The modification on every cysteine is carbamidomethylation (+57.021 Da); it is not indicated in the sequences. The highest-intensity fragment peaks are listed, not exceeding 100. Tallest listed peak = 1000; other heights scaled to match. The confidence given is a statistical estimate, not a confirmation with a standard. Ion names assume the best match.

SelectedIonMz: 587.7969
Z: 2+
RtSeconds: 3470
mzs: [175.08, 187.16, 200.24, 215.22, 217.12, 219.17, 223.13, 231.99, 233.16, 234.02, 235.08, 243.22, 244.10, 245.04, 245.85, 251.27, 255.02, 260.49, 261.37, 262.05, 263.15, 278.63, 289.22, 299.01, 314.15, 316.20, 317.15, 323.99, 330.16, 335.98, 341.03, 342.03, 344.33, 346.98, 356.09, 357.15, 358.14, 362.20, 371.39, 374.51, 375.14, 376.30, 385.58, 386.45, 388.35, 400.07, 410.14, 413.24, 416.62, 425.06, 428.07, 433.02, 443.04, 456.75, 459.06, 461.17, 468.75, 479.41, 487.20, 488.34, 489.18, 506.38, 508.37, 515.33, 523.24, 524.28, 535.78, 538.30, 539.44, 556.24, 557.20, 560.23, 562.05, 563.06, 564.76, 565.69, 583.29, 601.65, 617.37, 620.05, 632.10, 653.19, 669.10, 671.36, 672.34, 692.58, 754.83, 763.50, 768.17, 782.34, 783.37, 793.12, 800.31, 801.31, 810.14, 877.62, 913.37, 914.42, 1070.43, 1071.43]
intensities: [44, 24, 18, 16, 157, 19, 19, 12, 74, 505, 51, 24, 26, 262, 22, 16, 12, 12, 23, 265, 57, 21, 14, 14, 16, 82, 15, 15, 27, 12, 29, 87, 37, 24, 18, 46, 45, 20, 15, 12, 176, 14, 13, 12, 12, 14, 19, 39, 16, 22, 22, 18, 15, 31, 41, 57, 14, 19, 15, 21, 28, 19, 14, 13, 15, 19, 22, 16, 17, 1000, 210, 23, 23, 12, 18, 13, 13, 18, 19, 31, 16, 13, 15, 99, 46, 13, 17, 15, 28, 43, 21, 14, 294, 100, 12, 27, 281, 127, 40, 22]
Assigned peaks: y1 175.08, y4 459.06, y5 556.24, y5^2 278.63, y6 671.36, y7 800.31, y8 913.37, b2 262.05, b3 375.14, y7-H2O 782.34, b2-H2O 244.10, b2-NH3 245.04, b3-H2O 357.15, a2 234.02, b3+i 376.30, y5+i 557.20, y6+i 672.34, y7+i 801.31, y8+i 914.42
Peptide call: NFIEDPGLNR - 99%
Modifications: none
Formula: C51H79N15O17
Precursor mass error: +1.2 ppm
Explained intensity: 65%
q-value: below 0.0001
Precursor neutral mass: 1173.579 Da
Residues whose order the peaks leave open: N1-F2, G7-N9

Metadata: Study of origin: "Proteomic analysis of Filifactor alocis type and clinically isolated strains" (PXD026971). Sample: Filifactor alocis. Proteins were digested with trypsin. Instrument: Orbitrap Fusion; fragmentation: HCD. Low-resolution MS/MS; allow 0.5 m/z on fragment masses.